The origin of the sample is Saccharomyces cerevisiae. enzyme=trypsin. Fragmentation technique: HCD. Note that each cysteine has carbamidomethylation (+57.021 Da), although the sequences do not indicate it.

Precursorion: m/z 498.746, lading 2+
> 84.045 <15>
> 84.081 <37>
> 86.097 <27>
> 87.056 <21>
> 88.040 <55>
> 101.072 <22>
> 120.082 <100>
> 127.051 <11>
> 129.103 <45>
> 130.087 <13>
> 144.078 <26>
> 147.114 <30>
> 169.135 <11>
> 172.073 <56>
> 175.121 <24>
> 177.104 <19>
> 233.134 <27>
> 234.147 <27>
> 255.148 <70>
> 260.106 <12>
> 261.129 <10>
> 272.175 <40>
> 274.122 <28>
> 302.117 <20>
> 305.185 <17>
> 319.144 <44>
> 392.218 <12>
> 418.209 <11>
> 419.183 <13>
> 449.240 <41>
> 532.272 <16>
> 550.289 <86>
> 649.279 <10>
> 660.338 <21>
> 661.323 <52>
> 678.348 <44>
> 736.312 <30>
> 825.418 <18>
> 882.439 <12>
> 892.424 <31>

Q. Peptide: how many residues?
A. Peptide length = 10 residues.

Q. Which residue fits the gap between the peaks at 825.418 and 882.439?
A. The match is glycine (G): gap 57.021, residue mass 57.021.

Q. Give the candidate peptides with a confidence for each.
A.
- NGFQTGSASK (confidence 99%)

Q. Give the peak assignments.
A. imm F (120.082); y6 (550.289); b2 (172.073); y7-17 (661.323); y1-18 (129.103); b3 (319.144); y7 (678.348); y5 (449.240); imm K-17 (84.081); y1 (147.114); y2 (234.147); a2 (144.078); imm Q (101.072); a1 (87.056); y7-18 (660.338); b3-17 (302.117); y8 (825.418); y3 (305.185); imm Q-17 (84.045); y1-17 (130.087); y4 (392.218); y9 (882.439)

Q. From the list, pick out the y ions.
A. y1, y2, y3, y4, y5, y6, y7, y8 and y9.

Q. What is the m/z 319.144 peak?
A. What appears at m/z 319.144 is b3, namely the first 3 residues (NGF), charge 1+.

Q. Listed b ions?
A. b2 and b3.

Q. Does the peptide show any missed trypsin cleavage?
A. None present.